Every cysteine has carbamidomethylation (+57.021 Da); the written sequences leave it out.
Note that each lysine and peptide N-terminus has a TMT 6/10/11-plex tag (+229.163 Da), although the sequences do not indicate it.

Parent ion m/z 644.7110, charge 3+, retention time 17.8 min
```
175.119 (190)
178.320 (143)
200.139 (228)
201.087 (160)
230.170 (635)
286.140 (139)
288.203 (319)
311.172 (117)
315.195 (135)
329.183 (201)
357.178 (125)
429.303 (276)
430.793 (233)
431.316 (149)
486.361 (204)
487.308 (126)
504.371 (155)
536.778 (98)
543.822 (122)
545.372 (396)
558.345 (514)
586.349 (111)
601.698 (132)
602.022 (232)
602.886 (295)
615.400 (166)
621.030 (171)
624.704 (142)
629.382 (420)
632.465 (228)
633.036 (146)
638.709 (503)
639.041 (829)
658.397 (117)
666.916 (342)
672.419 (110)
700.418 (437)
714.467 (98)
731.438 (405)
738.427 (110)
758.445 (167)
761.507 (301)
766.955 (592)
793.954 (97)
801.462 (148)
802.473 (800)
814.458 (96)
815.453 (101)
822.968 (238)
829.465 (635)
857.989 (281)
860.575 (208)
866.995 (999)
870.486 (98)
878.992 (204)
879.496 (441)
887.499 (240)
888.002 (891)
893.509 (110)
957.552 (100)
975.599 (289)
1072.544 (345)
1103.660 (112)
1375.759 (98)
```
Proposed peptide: LYIPRSTATAALGAAAR
P(correct): 90%
Molecular formula: C83[13C]4H147N24[15N]O24
Error: -2.3 ppm
Share of listed intensity explained: 21%
Backbone bonds with an ion: 5 of 16
Protein: Tudor domain-containing protein 5 (TDRD5, Q8NAT2)
Protein's organism: Homo sapiens
Fragment ions:
175.12,y1
558.35,y6
629.38,y7
315.20,y7²⁺
700.42,y8
801.46,y9
879.50,b16²⁺
638.71,precursor-H2O³⁺
639.04,precursor-NH3³⁺

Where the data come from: Species of origin: Homo sapiens. The sample: material: cultured cells. Cleaved with trypsin. Measured on Orbitrap Fusion Lumos (HCD).